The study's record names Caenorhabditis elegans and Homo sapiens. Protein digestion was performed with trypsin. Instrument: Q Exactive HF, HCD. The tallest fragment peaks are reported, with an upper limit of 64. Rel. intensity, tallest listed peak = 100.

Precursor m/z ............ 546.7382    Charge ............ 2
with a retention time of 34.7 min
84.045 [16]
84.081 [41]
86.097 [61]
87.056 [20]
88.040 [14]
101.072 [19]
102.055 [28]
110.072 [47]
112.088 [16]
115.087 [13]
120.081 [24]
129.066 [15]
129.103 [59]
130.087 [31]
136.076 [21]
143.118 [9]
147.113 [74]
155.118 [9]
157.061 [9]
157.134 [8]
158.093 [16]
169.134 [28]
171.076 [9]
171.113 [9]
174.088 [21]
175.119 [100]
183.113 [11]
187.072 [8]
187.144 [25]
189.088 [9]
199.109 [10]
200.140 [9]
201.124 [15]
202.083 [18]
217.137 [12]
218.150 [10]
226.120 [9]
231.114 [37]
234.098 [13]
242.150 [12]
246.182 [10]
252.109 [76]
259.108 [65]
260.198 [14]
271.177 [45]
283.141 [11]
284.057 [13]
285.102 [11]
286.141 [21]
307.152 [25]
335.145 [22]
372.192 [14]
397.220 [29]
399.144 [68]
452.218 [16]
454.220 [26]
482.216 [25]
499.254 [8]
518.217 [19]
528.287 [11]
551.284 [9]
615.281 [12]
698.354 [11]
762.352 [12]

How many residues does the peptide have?
Its length is 9 residues.

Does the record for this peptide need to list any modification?
Yes. On the peptide: oxidation on M7.

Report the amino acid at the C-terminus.
Lysine, written K.

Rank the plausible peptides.
NSEFYSM[+15.9949]AK (prob. 99%)

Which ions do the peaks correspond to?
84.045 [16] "imm E-H2O"
84.081 [41] "imm K-NH3"
86.097 [61] "n/a"
87.056 [20] "a1"
88.040 [14] "n/a"
101.072 [19] "n/a"
102.055 [28] "imm E"
110.072 [47] "n/a"
112.088 [16] "n/a"
115.087 [13] "n/a"
120.081 [24] "imm F"
129.066 [15] "n/a"
129.103 [59] "y1-H2O"
130.087 [31] "y1-NH3"
136.076 [21] "imm Y"
143.118 [9] "n/a"
147.113 [74] "y1"
155.118 [9] "n/a"
157.061 [9] "n/a"
157.134 [8] "n/a"
158.093 [16] "n/a"
169.134 [28] "n/a"
171.076 [9] "n/a"
171.113 [9] "n/a"
174.088 [21] "a2"
175.119 [100] "n/a"
183.113 [11] "n/a"
187.072 [8] "n/a"
187.144 [25] "n/a"
189.088 [9] "n/a"
199.109 [10] "n/a"
200.140 [9] "y2-H2O"
201.124 [15] "y2-NH3"
202.083 [18] "b2"
217.137 [12] "n/a"
218.150 [10] "y2"
226.120 [9] "n/a"
231.114 [37] "n/a"
234.098 [13] "n/a"
242.150 [12] "n/a"
246.182 [10] "n/a"
252.109 [76] "n/a"
259.108 [65] "n/a"
260.198 [14] "n/a"
271.177 [45] "n/a"
283.141 [11] "n/a"
284.057 [13] "n/a"
285.102 [11] "n/a"
286.141 [21] "n/a"
307.152 [25] "n/a"
335.145 [22] "n/a"
372.192 [14] "n/a"
397.220 [29] "n/a"
399.144 [68] "n/a"
452.218 [16] "y4"
454.220 [26] "n/a"
482.216 [25] "n/a"
499.254 [8] "n/a"
518.217 [19] "n/a"
528.287 [11] "n/a"
551.284 [9] "y5-CH4SO"
615.281 [12] "y5"
698.354 [11] "y6-CH4SO"
762.352 [12] "y6"

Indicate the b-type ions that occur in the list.
b2.

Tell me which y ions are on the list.
y1, y2, y4, y5 and y6.

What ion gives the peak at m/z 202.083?
The ion at m/z 202.083 is b2, corresponding to the first 2 residues (NS), charge 1+.

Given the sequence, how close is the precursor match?
+2.3 ppm, based on a calculated m/z of 546.7370.